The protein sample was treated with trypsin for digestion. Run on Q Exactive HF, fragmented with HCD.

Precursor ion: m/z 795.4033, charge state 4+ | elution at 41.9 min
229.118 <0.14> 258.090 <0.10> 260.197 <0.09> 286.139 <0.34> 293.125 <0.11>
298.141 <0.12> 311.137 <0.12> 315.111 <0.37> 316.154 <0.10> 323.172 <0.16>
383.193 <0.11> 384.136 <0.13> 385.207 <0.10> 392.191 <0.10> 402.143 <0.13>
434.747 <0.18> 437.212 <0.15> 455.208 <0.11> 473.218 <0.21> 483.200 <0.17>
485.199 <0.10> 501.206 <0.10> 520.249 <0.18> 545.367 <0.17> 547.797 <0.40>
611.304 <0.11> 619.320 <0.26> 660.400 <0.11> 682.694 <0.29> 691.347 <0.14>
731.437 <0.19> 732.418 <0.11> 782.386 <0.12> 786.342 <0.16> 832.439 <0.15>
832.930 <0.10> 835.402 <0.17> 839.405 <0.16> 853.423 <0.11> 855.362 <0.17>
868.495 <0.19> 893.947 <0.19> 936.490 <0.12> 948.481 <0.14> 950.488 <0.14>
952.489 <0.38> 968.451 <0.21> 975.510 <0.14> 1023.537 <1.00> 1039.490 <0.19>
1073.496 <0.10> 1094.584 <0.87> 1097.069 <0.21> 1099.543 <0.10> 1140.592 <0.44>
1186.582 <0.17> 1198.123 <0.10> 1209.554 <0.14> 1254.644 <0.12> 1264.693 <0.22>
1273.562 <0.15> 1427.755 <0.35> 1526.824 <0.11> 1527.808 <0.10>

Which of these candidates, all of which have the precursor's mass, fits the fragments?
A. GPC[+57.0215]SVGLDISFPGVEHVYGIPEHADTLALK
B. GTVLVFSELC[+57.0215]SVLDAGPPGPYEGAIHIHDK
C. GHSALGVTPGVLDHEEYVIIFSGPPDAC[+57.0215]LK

A fits best. Matched b and y ion counts: 21 for A, 0 for B and 1 for C.

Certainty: 0.99
Ions assigned: 260.197 y_2 +LK, 545.367 y_5 +TLA, 660.400 y_6 +D, 731.437 y_7 +A, 868.495 y_8 +H, 434.747 y_8²⁺, 1094.584 y_10 +PE, 547.797 y_10²⁺, 1264.693 y_12 +GI, 1427.755 y_13 +Y, 1526.824 y_14 +V, 832.439 y_15²⁺ +H, 1023.537 y_19²⁺, 682.694 y_19³⁺, 1097.069 y_20²⁺ +F, 1140.592 y_21²⁺ +S, 1254.644 y_23²⁺ +DI, 315.111 b_3 +GPC[+57.0215], 402.143 b_4 +S, 501.206 b_5 +V, 786.342 b_8 +GLD, 384.136 b_4-H2O, 483.200 b_5-H2O, 968.451 b_10-H2O, 473.218 a_5, 229.118 internal-LD, 258.090 internal-PC[+57.0215], 286.139 internal-GLD, 383.193 internal-PGVE, 385.207 internal-VGLD, 520.249 internal-PGVEH, 619.320 internal-PGVEHV